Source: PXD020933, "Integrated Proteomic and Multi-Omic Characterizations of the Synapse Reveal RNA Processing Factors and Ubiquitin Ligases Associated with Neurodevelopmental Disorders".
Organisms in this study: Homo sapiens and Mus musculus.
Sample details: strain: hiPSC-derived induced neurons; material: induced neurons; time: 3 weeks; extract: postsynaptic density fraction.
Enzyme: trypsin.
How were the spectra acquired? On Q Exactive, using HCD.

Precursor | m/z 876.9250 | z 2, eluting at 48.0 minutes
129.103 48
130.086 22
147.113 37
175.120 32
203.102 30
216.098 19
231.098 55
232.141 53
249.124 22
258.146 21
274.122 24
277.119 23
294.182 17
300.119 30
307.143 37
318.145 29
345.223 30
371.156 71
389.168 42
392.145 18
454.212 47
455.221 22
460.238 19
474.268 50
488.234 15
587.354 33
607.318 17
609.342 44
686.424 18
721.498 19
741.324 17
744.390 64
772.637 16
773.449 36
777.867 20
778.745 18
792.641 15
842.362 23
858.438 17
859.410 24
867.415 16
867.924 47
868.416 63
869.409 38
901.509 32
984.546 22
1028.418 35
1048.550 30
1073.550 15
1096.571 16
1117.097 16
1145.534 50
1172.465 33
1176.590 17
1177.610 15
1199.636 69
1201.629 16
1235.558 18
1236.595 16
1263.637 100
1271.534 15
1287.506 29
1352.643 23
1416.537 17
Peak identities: y1 +K (147.113) | y2 +F (294.182) | y5 +PAF (609.342) | y12 (1352.643) | b2 +QS (216.098) | y1-18 (129.103) | y1-17 (130.086) | b10-17 (1028.418) | p-18^2 (867.924) | p-17^2 (868.416)
Likeliest peptide: QSGKAAEDEEVPAFFK
Match confidence: 0.90
PTMs: none
Precursor error: -0.7 ppm
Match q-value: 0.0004
Protein match: Dihydropyrimidinase-related protein 2 (Dpysl2, A0AAQ4VMY7)
Precursor neutral mass: 1751.835 Da
Probable co-eluting peptide: TESAVSQM[Oxidation]QSVIELGR, charge 2, m/z 875.93; its peaks: y1 (175.120) | b2 (231.098) | y2 (232.141) | y3 (345.223) | b4 (389.168) | y4 (474.268) | b5 (488.234) | y5 (587.354) | y6 (686.424) | y7 (773.449) | y8 (901.509) | y9 (1048.550) | y11 (1263.637)